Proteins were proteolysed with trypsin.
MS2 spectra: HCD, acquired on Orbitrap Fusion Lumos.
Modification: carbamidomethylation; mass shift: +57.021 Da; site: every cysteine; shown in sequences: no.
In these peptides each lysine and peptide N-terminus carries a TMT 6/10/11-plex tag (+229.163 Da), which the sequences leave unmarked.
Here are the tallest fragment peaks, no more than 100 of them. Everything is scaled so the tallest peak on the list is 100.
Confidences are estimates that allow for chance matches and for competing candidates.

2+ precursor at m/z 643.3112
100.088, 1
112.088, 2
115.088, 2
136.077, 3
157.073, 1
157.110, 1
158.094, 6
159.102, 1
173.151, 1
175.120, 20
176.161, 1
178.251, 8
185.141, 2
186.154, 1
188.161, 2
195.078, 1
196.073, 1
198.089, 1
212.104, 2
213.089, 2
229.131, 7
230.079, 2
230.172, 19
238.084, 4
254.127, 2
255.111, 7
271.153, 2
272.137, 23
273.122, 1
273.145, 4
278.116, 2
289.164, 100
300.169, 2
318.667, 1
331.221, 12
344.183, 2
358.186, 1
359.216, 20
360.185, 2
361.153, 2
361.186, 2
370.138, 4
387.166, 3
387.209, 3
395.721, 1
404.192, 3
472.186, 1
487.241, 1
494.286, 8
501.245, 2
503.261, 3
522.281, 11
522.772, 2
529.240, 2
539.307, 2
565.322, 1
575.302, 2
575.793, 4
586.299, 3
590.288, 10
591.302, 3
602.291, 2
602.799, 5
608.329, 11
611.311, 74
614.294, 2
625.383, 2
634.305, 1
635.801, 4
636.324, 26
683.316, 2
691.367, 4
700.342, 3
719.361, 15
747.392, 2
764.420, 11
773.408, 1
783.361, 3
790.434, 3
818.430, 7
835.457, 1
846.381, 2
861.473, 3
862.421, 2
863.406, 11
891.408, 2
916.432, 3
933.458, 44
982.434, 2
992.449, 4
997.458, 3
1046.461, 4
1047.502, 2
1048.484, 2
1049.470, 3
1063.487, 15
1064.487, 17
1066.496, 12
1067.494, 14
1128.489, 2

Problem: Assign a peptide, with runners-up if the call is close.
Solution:
1. EYNM(ox)VDNR - 99%

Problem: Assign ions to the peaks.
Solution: 112.09: Imm-R-NH3; 136.08: Imm-Y; 157.11: y1-H2O; 158.09: y1-NH3; 175.12: y1; 230.17: intact tag; 271.15: y2-H2O; 272.14: y2-NH3; 289.16: y2; 331.22: a1; 359.22: b1; 387.17: y3-NH3; 404.19: y3; 494.29: a2; 503.26: y4; 522.28: b2; 586.30: y5-CH4SO; 608.33: a3; 611.31: precursor-CH4SO^2; 634.31: precursor-H2O^2; 636.32: b3; 700.34: y6-CH4SO; 719.36: b4-CH4SO; 783.36: b4; 818.43: b5-CH4SO; 863.41: y7-CH4SO; 933.46: b6-CH4SO; 997.46: b6; 1047.50: b7-CH4SO

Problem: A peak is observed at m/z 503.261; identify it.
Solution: The peak at m/z 503.261 is assigned to y4, which represents the last 4 residues (VDNR), charge 1+.

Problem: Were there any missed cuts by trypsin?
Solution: Zero missed sites.